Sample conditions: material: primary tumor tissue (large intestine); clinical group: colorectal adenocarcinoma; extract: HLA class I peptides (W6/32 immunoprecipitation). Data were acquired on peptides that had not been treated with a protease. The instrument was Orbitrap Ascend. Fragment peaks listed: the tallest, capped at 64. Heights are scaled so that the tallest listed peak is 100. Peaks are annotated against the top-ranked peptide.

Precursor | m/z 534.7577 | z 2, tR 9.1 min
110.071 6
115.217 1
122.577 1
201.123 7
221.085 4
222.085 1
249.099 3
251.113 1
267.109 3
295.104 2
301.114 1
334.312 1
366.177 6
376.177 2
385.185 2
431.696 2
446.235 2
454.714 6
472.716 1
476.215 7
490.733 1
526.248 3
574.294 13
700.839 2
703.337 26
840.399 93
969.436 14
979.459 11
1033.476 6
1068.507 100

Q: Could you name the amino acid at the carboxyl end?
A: Alanine (A).

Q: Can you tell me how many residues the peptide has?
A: 9 residues long.

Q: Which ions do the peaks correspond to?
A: y4 (446.235); y5 +Q (574.294); y6 +E (703.337); y7 +H (840.399); y8 +E (969.436); b3 +VEH (366.177); b7^2+ (454.714); b8 +A (979.459); y8-H2O^2+ (476.215); a2 (201.123); precursor-NH3^2+ (526.248); precursor (1068.507); internal EH-H2O (249.099); internal EH (267.109); immonium H (110.071)

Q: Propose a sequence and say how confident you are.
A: VEHEQREAA
Chance of being right: 99%

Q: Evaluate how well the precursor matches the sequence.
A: Computed m/z 534.7571, giving +1.2 ppm error.

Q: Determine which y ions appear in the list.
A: y4, y5, y6, y7 and y8.